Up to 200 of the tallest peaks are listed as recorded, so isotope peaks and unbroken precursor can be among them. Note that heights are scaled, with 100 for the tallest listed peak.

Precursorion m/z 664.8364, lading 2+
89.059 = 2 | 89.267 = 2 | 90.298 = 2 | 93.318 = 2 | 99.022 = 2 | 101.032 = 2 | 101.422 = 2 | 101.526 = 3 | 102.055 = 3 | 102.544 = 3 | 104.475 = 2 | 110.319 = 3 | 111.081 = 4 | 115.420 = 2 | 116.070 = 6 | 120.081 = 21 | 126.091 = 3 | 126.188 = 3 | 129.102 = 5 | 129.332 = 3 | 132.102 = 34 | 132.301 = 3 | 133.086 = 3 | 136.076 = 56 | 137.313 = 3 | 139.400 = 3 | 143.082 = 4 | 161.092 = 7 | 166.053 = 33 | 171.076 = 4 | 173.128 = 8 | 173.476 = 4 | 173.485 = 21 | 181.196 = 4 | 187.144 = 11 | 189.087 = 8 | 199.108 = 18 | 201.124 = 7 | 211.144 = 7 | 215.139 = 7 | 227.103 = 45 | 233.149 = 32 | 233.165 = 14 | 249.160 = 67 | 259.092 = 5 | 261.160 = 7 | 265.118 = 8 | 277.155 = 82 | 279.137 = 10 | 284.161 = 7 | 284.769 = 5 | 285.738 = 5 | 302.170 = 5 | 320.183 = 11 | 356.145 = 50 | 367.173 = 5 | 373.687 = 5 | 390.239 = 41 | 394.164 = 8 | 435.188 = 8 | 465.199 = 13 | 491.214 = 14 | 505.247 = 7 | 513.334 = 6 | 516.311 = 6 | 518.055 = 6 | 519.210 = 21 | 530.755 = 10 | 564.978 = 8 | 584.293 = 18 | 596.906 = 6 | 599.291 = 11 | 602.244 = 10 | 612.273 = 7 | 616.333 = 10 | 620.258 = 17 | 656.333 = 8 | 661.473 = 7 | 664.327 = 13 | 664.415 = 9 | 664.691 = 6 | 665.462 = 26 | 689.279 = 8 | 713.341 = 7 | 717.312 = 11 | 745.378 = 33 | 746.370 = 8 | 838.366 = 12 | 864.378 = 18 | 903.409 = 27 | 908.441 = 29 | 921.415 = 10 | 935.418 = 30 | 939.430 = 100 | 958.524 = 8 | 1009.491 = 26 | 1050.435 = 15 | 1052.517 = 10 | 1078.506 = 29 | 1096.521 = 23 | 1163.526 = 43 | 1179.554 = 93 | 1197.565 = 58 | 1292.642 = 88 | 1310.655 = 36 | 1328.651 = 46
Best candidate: YLLPEEYTSTL - 99%
Elemental formula: C62H93N11O21
Theoretical neutral mass: 1327.6547 Da
Mass error: +2.6 ppm
Matched intensity: 56%
Protein's organism: Homo sapiens
Precursor neutral mass: 1327.658 Da
Order not shown by the fragments: Y1-L2, P4-E5
Fragment assignments: y8 = 939.430, b10-H2O = 1179.554, b2 = 277.155, a2 = 249.160, b10 = 1197.565, Y immonium = 136.076, PEE internal = 356.145, PE internal = 227.103, b3 = 390.239, y1 = 132.102, b6 = 745.378, y2 = 233.149, b7 = 908.441, b9-H2O = 1078.506, b8 = 1009.491, b9 = 1096.521, PEEY internal = 519.210, y5 = 584.293, PE-CO internal = 199.108, PEEYT internal = 620.258, y3 = 320.183, y9 = 1052.517, b5 = 616.333, y8-H2O = 921.415, EYT internal = 394.164, TS internal = 189.087, YT internal = 265.118, y6 = 713.341, y2-H2O = 215.139, LP internal = 211.144, TS-CO internal = 161.092, EE internal = 259.092, y3-H2O = 302.170, TS-H2O internal = 171.076, E immonium = 102.055

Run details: The sample was prepared from Homo sapiens. Sample details: run type: fraction series; strain: SK-N-MC expressing HLA-A*02:01; material: cells; health: Ewing sarcoma; treatment: untreated; extract: HLA class I peptides (bb7.2 immunoprecipitation); fraction: 7. Digestion: none; peptides measured without protease treatment. The data come from Orbitrap Fusion.